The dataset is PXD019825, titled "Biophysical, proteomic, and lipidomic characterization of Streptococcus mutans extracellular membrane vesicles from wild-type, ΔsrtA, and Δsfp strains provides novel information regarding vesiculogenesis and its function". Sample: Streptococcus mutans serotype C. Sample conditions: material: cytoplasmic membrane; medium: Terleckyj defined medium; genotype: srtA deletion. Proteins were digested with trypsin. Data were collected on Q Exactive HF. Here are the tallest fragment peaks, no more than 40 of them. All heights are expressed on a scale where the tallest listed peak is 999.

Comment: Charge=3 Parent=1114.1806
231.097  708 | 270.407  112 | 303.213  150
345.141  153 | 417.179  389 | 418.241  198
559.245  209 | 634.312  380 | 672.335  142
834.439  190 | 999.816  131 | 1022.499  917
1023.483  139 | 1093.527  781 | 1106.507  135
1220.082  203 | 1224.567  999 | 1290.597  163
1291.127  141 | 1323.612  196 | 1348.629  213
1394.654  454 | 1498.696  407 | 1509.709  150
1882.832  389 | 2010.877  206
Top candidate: TENPGFDAALNTVQSSQADAVMAGMSITDDRK
Confidence: 90%
Next best: -
Modified residues: none
Elemental formula: C137H222N40O53S2
Mass error: -4.4 ppm
Matched intensity: 78%
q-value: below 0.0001
Protein match: ABC transporter substrate-binding protein/permease (IGS65_004085, A0AAX1K5A2)
Protein positions: 316-347
Species: Streptococcus mutans
Observed mass: 3339.520 Da
Order not shown by the fragments: T1-E2, P4-Q14, S15-A18, A20-V21, G24-M25, S26-I27, T28-D29, R31-K32
Fragment assignments: 231.097 (b2), 303.213 (y2), 345.141 (b3), 417.179 (internal-PGFD), 418.241 (y3), 559.245 (internal-PGFDAA), 634.312 (y5), 834.439 (y7), 1022.499 (y9), 1093.527 (y10), 1224.567 (y11), 1394.654 (y13), 1498.696 (y29 2+), 1509.709 (y14), 1882.832 (y18)